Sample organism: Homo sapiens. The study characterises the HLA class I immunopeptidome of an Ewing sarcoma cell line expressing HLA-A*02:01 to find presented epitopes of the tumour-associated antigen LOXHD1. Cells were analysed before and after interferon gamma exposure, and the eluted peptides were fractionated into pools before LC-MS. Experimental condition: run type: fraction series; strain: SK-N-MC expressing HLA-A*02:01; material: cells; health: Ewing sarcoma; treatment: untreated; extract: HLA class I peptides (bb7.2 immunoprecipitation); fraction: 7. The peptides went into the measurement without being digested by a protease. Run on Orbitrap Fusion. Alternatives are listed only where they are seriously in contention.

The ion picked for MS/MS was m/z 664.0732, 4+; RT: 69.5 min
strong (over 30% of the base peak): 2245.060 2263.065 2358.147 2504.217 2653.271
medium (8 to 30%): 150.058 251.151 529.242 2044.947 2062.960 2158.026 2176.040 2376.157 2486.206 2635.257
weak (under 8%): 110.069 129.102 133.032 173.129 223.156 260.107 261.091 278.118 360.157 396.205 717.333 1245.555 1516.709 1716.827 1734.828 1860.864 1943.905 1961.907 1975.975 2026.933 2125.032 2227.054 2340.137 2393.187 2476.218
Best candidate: HLYDPKM(ox)QTDKPFDQTTISLQM (high)
Modifications: oxidation on M7
Precursor error: +2.8 ppm
Explained intensity: 90%
Precursor neutral mass: 2652.264 Da
Peak annotations: 2504.217 b21+ | 2245.060 b19-H2O+ | 2358.147 b20-H2O+ | 2263.065 b19+ | 2653.271 parent+ | 2376.157 b20+ | 529.242 b4+ | 2176.040 b18+ | 2044.947 b17-H2O+ | 2062.960 b17+ | 2158.026 b18-H2O+ | 150.058 y1+ | 251.151 b2+ | 2486.206 b21-H2O+ | 223.156 a2+ | 278.118 y2+ | 261.091 y2-NH3+ | 260.107 y2-H2O+ | 1860.864 b15+ | 1943.905 b16-H2O+ | 2125.032 y18+ | 1245.555 b10+ | 2476.218 a21+ | 1961.907 b16+ | 396.205 b3-H2O+ | 360.157 internal-PFD | 1734.828 y15-H2O+